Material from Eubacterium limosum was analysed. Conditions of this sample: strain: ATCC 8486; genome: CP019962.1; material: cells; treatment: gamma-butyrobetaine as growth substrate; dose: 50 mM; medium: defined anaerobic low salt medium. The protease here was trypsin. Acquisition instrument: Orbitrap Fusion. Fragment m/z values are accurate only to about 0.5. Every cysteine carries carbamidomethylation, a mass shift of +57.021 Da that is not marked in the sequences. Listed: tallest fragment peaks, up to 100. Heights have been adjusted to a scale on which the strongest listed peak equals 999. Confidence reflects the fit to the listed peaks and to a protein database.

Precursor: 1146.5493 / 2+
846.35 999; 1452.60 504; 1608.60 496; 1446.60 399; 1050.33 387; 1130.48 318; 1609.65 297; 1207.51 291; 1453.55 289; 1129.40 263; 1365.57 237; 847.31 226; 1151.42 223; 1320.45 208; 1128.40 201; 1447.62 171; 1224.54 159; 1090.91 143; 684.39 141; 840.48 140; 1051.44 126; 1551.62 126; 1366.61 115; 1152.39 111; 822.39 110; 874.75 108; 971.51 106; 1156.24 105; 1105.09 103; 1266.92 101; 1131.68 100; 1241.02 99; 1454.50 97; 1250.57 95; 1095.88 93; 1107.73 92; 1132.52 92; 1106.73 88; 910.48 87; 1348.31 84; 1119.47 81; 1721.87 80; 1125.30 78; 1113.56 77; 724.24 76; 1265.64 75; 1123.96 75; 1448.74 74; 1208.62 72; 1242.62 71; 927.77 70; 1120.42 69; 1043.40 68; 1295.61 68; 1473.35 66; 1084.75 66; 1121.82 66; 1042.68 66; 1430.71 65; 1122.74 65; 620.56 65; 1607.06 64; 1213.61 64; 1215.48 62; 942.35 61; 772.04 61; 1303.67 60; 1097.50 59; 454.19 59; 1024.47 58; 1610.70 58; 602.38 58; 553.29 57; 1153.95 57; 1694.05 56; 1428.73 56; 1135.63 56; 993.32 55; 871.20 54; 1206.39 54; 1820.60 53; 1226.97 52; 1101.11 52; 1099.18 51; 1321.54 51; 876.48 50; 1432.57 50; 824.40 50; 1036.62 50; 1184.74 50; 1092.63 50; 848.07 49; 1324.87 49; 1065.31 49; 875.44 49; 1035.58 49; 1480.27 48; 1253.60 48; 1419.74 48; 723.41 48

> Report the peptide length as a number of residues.
Residue count: 22.

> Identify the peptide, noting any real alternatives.
1. EAGVDVIGVSDVTGFPECLDGR (prob. 99%)

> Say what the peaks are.
ion	m/z
b5-H2O	454.19
b6-H2O	553.29
b7	684.39
b8-H2O	723.41
b9-H2O	822.39
b9	840.48
y7	846.35
y7 13C	847.31
y8	993.32
b11-H2O	1024.47
y9	1050.33
y9 13C	1051.44
a12	1113.56
y10	1151.42
y10 13C	1152.39
b13-H2O	1224.54
b13	1242.62
y11	1250.57
y12	1365.57
y12 13C	1366.61
b15-H2O	1428.73
b15	1446.60
b15 13C	1447.62
y13	1452.60
y13 13C	1453.55
y14	1551.62
y15	1608.60
y15 13C	1609.65
y16	1721.87

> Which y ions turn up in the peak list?
y7, y8, y9, y10, y11, y12, y13, y14, y15 and y16.

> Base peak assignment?
Peak m/z 846.35 -> y7: the last 7 residues (PECLDGR), charge 1+.

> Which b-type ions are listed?
b7, b9, b13 and b15.